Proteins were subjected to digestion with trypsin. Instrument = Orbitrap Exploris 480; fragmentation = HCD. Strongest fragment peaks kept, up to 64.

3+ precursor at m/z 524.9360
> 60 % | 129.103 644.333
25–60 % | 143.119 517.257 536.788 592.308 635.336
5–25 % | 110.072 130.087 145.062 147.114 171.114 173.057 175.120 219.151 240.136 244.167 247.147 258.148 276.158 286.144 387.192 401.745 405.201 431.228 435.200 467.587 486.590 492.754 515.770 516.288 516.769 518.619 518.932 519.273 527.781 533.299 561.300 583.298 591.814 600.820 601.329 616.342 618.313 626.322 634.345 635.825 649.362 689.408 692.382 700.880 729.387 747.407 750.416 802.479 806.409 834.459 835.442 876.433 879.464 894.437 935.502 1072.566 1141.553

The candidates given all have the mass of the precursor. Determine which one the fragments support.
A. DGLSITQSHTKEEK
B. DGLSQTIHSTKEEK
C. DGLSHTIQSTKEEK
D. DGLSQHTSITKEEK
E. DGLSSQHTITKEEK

D, sequence DGLSQHTSITKEEK. b and y ions that find a matching peak: 11 for A, 13 for B, 11 for C, 15 for D and 11 for E.

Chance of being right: 0.99
Assignments:
  110.072 H immonium
  129.103 y1-H2O
  130.087 y1-NH3
  143.119 internal-GL-CO
  145.062 a2
  147.114 y1
  171.114 internal-GL
  173.057 b2
  258.148 a3
  276.158 y2
  286.144 b3
  387.192 y3-H2O
  405.201 y3
  467.587 y12^3
  518.932 precursor-H2O^3
  527.781 y9-H2O^2
  533.299 y4
  536.788 y9^2
  591.814 y10-H2O^2
  592.308 y10-NH3^2
  600.820 y10^2
  616.342 y5-H2O
  634.345 y5
  635.336 y11-H2O^2
  635.825 y11-NH3^2
  644.333 y11^2
  700.880 y12^2
  729.387 y13^2
  834.459 y7
  935.502 y8
  1072.566 y9